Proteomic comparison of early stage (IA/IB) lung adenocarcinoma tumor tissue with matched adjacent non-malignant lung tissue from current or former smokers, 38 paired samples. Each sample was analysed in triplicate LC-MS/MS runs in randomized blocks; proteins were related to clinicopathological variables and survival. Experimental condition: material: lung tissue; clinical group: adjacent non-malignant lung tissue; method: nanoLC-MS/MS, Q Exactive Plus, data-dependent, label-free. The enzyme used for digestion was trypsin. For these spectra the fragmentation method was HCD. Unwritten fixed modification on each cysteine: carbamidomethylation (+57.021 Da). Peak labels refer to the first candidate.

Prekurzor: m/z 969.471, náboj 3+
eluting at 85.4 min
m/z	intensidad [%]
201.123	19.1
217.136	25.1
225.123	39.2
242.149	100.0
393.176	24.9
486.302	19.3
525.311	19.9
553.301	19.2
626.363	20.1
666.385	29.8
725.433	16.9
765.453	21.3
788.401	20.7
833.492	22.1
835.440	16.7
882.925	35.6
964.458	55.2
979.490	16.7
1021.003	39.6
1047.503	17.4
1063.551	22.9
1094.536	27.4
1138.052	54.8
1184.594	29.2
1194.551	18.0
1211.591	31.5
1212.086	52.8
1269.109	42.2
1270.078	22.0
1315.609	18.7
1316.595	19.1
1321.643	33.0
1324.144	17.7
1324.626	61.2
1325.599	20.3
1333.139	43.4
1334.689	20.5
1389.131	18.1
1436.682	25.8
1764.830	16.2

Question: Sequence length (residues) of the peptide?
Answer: Length: 24 residues.

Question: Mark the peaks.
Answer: 525.311: y4; 626.363: y5 +T; 725.433: y6 +V; 1184.594: y10; 1321.643: y11 +H; 1436.682: y12 +N(deam); 1764.830: y15 +SQL; 882.925: y15^2; 964.458: y16^2 +Y; 1021.003: y17^2 +L; 1094.536: y18^2 +F; 1138.052: y19^2 +S; 1211.591: y20^2 +F; 1269.109: y21^2 +D; 1333.139: y22^2 +Q; 242.149: b2 +LQ; 979.490: b8; 1316.595: b22^2; 1324.144: y22-18^2; 1324.626: y22-17^2; 225.123: b2-17; 201.123: int(VT); 1212.086: y20^2 13C

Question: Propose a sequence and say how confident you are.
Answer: LQQDFSFLYSQLN(deam)HTENDVTHLQK, 90% or LQQDFSFLYSQ(deam)LNHTENDVTHLQK, 5%
Same sequence; the site is what is uncertain.

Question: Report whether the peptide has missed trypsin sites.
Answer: Count: 0.

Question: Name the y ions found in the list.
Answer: y4, y5, y6, y10, y11, y12, y15, y16, y17, y18, y19, y20, y21 and y22.

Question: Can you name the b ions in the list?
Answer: b2, b8 and b22.